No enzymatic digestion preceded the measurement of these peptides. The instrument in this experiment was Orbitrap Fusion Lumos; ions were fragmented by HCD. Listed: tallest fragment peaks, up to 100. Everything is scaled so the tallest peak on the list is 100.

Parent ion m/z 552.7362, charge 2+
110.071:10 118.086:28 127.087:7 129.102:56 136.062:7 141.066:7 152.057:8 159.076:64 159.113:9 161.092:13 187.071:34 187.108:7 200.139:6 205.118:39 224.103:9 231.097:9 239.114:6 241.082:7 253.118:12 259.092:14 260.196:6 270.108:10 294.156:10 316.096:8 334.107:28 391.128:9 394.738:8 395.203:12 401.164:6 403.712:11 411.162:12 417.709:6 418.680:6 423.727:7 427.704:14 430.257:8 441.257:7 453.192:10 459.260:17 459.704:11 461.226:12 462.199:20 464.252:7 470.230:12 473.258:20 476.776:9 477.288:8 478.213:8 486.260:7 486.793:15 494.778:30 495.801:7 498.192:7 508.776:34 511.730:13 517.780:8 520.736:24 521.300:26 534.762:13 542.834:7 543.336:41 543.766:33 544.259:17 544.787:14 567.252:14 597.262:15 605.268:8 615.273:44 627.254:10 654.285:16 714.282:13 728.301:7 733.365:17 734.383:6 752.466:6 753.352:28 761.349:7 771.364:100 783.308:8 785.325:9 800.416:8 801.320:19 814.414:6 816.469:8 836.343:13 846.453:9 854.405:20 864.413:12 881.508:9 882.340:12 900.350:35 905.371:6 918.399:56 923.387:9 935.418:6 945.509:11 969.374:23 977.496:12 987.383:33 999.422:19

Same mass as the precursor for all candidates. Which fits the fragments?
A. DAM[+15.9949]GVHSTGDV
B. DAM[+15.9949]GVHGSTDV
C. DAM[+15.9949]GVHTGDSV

Answer: C (DAM[+15.9949]GVHTGDSV). Matched b and y ions per candidate: 12 for A, 11 for B and 15 for C.

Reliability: 0.99
Labelled peaks:
* 110.07 = immonium H
* 118.09 = y1
* 159.08 = a2
* 187.07 = b2
* 187.11 = y2-H2O
* 205.12 = y2
* 270.11 = b3-CH4SO
* 294.16 = int(GVH)
* 316.10 = b3-H2O
* 334.11 = b3
* 391.13 = b4
* 395.20 = int(GVHT)
* 411.16 = int(HTGD)
* 427.70 = y9-CH4SO(2+)
* 459.70 = y9(2+)
* 478.21 = y5
* 520.74 = prec-CH4SO(2+)
* 597.26 = y6-H2O
* 615.27 = y6
* 627.25 = b6
* 728.30 = b7
* 753.35 = y8-H2O
* 771.36 = y8
* 785.33 = b8
* 854.41 = y9-CH4SO
* 882.34 = b9-H2O
* 900.35 = b9
* 918.40 = y9
* 923.39 = b10-CH4SO
* 969.37 = b10-H2O
* 987.38 = b10
Another precursor seems to contribute: KLM[+15.9949]KEGLEAA (2+, m/z 553.30): y2 161.09, b7 816.47, y8 864.41, b8 945.51, y9 977.50